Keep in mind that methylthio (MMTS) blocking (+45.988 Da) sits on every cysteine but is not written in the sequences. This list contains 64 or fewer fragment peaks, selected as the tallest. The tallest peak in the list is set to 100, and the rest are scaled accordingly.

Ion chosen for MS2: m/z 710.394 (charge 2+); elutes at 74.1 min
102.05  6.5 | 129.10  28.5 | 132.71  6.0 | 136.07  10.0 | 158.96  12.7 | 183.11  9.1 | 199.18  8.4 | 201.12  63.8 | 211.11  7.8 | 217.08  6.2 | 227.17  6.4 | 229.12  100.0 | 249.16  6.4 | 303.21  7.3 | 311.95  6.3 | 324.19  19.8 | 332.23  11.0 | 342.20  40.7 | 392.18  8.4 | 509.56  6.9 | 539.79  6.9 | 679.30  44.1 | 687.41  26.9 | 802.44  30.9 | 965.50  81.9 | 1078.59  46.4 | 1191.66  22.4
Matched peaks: y3 +GKK (332.23); y6 +VQQ (687.41); y7 +D (802.44); y8 +Y (965.50); y9 +L (1078.59); y9(2+) (539.79); y10 +I (1191.66); b2 +EV (229.12); b3 +I (342.20); y1-18 (129.10); b2-18 (211.11); b3-18 (324.19); a1 (102.05); a2 (201.12); internal IL-28 (199.18); internal IL (227.17); internal LYD (392.18); Y immonium (136.07)
Possible sequences:
  EVILYDVQQGKK | very high
Elemental formula: C64H106N16O20; Calculated monoisotopic mass: 1418.7769 Da; Share of listed intensity explained: 83%; Bonds covered: 6 of 11; Protein: Coatomer subunit alpha (COP1, P53622); Position in protein: 475-486; Organism: Saccharomyces cerevisiae; Order not fixed by the main ion series: E1-V2, V7-Q9, G10-K12

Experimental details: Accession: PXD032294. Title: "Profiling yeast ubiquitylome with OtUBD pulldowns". Organism: Saccharomyces cerevisiae. Conditions of this sample: material: whole cell lysate, affinity pulldown eluate; medium: YPD; time: mid-exponential phase. Protein cleavage by trypsin. The instrument was Q Exactive.